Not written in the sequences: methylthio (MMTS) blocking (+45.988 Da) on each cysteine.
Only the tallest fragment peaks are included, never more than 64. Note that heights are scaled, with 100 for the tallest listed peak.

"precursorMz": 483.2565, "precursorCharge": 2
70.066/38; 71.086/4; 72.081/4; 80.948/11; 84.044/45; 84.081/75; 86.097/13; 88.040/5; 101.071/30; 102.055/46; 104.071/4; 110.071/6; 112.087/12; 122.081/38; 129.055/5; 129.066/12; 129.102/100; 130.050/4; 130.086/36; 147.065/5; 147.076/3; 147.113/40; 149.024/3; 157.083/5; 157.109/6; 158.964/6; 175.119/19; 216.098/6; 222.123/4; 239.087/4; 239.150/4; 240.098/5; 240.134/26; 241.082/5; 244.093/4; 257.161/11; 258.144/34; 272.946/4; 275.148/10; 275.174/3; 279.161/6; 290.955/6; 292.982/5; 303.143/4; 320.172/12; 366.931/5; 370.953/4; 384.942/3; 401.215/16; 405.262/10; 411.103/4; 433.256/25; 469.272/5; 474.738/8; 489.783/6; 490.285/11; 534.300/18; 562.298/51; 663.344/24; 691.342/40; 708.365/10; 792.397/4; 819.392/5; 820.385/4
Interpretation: RYLEEQK (very strong)
Molecular formula: C42H68N12O14
Monoisotopic mass: 964.4978 Da
Error: +0.7 ppm
Share of listed intensity explained: 66%
Bonds covered: 5 of 6
Source protein: Thyroid hormone receptor-associated protein 3 (THRAP3, Q9Y2W1)
Organism: Homo sapiens
Precursor neutral mass: 964.498 Da
Peak assignments: 84.044 immonium E-H2O; 84.081 immonium K-NH3; 86.097 immonium L/I; 101.071 immonium Q; 102.055 immonium E; 112.087 immonium R-NH3; 129.102 y1-H2O; 130.086 y1-NH3; 147.113 y1; 257.161 y2-H2O; 258.144 y2-NH3; 275.174 y2; 303.143 b2-NH3; 320.172 b2; 405.262 a3; 433.256 b3; 474.738 parent-NH3(2+); 534.300 a4; 562.298 b4; 663.344 a5; 691.342 b5; 819.392 b6

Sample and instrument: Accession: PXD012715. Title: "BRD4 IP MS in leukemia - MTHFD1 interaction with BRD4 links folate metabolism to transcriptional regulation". Source organism: Homo sapiens. Sample details: material: nuclear extract of leukemia cells; treatment: anti-BRD4 pull-down; extract: BRD4 immunopurification, on-bead digest. The enzyme used for digestion was trypsin. Instrument: Q Exactive; fragmentation: HCD.